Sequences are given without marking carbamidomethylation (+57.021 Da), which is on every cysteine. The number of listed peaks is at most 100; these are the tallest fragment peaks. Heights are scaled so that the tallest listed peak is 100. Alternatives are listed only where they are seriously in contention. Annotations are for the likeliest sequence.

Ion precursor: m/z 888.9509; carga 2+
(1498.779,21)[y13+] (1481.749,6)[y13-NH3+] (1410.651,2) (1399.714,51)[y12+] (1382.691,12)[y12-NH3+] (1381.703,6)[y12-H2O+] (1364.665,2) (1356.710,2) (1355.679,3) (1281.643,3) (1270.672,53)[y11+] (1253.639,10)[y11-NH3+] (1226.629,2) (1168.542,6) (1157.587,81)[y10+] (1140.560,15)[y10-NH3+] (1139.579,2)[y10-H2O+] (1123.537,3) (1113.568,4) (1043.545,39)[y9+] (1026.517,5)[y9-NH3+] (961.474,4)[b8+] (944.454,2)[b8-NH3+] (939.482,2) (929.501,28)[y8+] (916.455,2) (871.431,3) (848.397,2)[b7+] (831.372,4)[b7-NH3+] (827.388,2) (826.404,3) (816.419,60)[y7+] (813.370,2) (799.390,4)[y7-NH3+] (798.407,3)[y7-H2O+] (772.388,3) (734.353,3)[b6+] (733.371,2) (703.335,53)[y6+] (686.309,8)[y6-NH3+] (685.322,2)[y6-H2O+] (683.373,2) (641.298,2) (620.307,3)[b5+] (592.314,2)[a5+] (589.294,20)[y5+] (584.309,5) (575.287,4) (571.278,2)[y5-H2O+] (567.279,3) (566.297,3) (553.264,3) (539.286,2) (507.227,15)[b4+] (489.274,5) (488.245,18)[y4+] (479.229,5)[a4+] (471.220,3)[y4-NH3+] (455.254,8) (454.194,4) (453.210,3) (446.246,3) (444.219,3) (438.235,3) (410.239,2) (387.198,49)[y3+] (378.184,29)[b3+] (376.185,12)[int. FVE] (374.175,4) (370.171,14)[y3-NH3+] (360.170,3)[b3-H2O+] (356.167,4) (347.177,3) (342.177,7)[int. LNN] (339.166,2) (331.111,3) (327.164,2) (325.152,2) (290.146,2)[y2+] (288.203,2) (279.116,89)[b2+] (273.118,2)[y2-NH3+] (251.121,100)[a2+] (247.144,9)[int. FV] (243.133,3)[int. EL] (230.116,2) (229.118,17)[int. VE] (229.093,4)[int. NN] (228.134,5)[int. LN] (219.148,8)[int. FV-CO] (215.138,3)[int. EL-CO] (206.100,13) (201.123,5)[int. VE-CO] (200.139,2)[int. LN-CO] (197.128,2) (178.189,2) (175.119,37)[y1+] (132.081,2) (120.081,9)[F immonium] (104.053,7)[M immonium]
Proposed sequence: MFVELNNLLNTTPDR [99%]
Mods: none
Precursor mass error: -0.2 ppm
Backbone bonds with an ion: 13 of 14
Observed mass: 1775.887 Da
Order taken from the database: M1-F2

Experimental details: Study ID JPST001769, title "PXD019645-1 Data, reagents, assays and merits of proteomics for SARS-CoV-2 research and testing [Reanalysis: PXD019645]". The protease used was trypsin. The spectra were recorded on Orbitrap Fusion Lumos.